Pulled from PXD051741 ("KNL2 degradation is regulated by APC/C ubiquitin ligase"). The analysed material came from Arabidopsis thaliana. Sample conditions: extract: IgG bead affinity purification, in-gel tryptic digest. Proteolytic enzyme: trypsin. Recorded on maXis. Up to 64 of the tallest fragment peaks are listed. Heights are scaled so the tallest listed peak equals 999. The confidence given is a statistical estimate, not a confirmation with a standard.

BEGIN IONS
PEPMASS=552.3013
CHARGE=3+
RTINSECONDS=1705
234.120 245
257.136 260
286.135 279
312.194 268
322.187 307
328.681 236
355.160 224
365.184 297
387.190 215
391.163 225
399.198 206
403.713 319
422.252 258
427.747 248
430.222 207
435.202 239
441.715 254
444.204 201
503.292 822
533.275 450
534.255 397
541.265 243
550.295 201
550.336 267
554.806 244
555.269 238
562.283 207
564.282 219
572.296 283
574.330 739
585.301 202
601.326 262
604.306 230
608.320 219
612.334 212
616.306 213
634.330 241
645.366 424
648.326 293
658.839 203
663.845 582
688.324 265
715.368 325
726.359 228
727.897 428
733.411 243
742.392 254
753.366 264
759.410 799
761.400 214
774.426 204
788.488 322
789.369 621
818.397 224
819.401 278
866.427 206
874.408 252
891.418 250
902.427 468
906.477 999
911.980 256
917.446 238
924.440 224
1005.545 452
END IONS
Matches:
1. SIKPSHVFNAAGLTGR (good)
Calculated monoisotopic mass: 1653.8951 Da
Mass error: -7.9 ppm
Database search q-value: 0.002
Measured neutral mass: 1653.882 Da
Order not shown by the fragments: S1-I2, P4-H6, G12-R16
Peak assignments: b3-17 = 312.194, y5 = 503.292, y6 = 574.330, y7 = 645.366, y13^2+ = 663.845, y14^2+ = 727.897, y8 = 759.410, y9 = 906.477, y10 = 1005.545